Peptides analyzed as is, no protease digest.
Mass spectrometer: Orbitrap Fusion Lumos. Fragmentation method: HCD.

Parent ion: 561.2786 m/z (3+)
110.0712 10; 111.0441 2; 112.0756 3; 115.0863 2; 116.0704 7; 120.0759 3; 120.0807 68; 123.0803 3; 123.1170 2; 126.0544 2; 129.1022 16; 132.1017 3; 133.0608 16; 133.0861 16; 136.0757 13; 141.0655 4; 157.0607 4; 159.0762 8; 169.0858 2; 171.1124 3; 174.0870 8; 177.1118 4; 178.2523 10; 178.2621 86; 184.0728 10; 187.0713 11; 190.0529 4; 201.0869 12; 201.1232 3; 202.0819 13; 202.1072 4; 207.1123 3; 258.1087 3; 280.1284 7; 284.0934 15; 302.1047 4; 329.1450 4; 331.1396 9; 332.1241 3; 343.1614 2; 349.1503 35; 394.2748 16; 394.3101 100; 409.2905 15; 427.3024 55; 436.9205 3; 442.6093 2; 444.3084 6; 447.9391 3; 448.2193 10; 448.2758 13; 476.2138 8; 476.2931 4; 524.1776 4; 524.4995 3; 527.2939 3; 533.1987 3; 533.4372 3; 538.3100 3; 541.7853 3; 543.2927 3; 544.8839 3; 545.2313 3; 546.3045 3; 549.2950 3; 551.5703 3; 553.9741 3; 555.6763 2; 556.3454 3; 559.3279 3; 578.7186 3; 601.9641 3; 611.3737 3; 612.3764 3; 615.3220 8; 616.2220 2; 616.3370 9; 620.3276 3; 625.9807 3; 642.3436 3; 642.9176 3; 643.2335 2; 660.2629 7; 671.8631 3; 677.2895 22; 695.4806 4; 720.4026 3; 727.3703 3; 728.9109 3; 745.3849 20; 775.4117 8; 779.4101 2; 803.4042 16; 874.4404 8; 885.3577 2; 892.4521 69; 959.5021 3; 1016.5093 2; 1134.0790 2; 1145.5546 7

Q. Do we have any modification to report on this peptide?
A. The answer is no.

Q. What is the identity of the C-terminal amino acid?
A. A, that is, alanine.

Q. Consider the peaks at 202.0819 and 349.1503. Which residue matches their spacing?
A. The spacing comes out at 147.0684. That corresponds to phenylalanine (F), residue mass 147.0684.

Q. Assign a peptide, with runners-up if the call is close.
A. NSFVNDIFERIAGEA
Match confidence: 0.99
Close rivals: -

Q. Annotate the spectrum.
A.
* 616.3370 = y6
* 745.3849 = y7 +E
* 892.4521 = y8 +F
* 202.0819 = b2 +NS
* 349.1503 = b3 +F
* 448.2193 = b4 +V
* 677.2895 = b6 +ND
* 201.0869 = y2-H2O
* 258.1087 = y3-H2O
* 329.1450 = y4-H2O
* 727.3703 = y7-H2O
* 874.4404 = y8-H2O
* 184.0728 = b2-H2O
* 331.1396 = b3-H2O
* 332.1241 = b3-NH3
* 545.2313 = b5-NH3
* 660.2629 = b6-NH3
* 174.0870 = a2
* 343.1614 = internal NDI
* 476.2138 = internal FVND
* 546.3045 = internal IFER
* 120.0807 = Imm-F

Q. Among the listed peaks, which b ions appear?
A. b2, b3, b4 and b6.

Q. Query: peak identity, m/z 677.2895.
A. Peak at m/z 677.2895, assigned b6: the first 6 residues (NSFVND), charge 1+.

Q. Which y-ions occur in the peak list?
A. y6, y7 and y8.